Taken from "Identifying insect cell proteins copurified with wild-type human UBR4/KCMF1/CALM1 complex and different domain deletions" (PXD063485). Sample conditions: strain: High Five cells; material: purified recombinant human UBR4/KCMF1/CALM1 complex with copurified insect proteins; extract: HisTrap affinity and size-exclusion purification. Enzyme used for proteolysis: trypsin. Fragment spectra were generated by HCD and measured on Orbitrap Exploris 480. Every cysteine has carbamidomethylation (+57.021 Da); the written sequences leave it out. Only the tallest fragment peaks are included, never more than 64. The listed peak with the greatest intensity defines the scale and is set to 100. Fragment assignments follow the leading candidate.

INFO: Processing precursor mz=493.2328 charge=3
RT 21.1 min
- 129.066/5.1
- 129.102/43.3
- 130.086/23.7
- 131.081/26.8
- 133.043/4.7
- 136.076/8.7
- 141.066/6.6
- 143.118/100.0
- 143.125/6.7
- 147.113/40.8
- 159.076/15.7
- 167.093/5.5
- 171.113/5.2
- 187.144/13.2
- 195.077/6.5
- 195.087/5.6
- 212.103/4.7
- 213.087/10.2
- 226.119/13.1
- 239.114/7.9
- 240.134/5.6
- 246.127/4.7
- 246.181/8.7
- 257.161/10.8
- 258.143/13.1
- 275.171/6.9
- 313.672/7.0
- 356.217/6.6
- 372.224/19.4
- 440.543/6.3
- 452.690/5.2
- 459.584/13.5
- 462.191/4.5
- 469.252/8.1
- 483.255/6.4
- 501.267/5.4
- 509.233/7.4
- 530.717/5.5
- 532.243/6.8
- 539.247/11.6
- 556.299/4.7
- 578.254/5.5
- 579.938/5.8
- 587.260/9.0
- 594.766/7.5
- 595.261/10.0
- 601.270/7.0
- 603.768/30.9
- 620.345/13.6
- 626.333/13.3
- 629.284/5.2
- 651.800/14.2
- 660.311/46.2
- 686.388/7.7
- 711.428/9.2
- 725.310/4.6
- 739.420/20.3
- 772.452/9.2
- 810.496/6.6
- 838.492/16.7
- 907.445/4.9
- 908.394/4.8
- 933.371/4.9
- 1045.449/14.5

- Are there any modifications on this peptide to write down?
  No, none.

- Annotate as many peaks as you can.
  129.102 is y1-H2O, 130.086 is y1-NH3, 131.081 is a2, 133.043 is imm(C(cam)), 136.076 is imm(Y), 141.066 is b2-H2O, 147.113 is y1, 159.076 is b2, 257.161 is y2-H2O, 258.143 is y2-NH3, 275.171 is y2, 440.543 is y10^3+, 469.252 is y4, 539.247 is y8^2+, 578.254 is internal-EREY, 594.766 is y9-H2O^2+, 595.261 is y9-NH3^2+, 603.768 is y9^2+, 629.284 is y5, 651.800 is y10-NH3^2+, 660.311 is y10^2+

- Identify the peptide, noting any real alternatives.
  GTLEREYCGHQK
ID confidence: near certain, 99%
Runners-up: none